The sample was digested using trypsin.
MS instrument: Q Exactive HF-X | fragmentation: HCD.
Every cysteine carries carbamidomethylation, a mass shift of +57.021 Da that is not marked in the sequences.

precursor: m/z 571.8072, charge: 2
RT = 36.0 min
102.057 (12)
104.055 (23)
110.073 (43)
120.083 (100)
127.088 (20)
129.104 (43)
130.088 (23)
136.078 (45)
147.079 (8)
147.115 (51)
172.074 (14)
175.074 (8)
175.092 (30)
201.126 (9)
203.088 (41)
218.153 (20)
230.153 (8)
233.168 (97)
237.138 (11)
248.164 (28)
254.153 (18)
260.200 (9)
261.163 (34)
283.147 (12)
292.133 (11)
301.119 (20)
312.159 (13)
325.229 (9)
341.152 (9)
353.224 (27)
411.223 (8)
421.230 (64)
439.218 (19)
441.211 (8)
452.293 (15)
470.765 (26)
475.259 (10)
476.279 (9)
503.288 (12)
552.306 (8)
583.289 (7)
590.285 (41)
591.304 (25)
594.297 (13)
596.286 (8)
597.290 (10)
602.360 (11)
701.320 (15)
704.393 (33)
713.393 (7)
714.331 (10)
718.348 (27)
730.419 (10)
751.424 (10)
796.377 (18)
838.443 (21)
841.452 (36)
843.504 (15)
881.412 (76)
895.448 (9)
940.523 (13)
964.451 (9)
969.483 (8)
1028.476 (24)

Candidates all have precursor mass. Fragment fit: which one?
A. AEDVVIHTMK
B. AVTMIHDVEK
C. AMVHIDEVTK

Final answer: C, AMVHIDEVTK. Matches among the b and y ions: 1 for A, 1 for B and 14 for C.

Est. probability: 99%
Explained peaks: 421.23 = y7^2, 147.12 = y1, 110.07 = imm(H), 129.10 = y1-H2O, 203.09 = b2, 841.45 = y7, 704.39 = y6, 175.09 = a2, 248.16 = y2, 470.77 = y8^2, 591.30 = y5, 104.06 = imm(M), 130.09 = y1-NH3, 439.22 = b4, 796.38 = b7, 940.52 = y8, 102.06 = imm(E), 476.28 = y4, 895.45 = b8, 552.31 = b5, 411.22 = a4, 230.15 = y2-H2O
Probable second peptide in the scan: NGEIQVGEVAK, charge 2, m/z 572.31; its peaks: 172.07 = b2, 218.15 = y2, 301.12 = b3, 503.29 = y5, 602.36 = y6, 730.42 = y7, 843.50 = y8